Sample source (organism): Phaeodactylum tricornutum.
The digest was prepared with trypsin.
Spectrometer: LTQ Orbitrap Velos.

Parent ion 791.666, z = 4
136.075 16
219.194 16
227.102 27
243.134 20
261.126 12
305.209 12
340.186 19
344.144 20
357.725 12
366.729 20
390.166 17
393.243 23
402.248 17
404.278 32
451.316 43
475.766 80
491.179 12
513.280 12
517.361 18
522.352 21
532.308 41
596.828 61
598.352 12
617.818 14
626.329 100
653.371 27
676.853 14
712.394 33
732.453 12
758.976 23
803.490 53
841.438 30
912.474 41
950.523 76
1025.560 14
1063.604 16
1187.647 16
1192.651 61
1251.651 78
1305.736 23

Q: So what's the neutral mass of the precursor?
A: Neutral mass: 3162.635 Da; formula: (m/z − 1.00728) × 4.

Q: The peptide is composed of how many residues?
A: Length: 22 residues.

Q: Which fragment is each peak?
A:
y1	451.316
y2	598.352
y3	712.394
y4	841.438
y5	912.474
y6	1025.560
y6^2+	513.280
y8	1251.651
y8^2+	626.329
y9^2+	676.853
b1	404.278
b2	517.361
b4	732.453
b5	803.490
b6	950.523
b7	1063.604
b8	1192.651
b9	1305.736
y8-CH4SO	1187.647
y8-NH3^2+	617.818
internal PE	227.102
internal LE	243.134
internal M(ox)L	261.126
internal PEL	340.186
internal VED	344.144
internal M(ox)LE	390.166
Imm-Y	136.075
intact tag	305.209

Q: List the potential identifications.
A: (itraq8)-VLNTAM(ox)LEIVEDYTPELAENM(ox)K(itraq8) [0.99]

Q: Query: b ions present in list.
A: b1, b2, b4, b5, b6, b7, b8 and b9.

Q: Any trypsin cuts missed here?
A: No site was missed.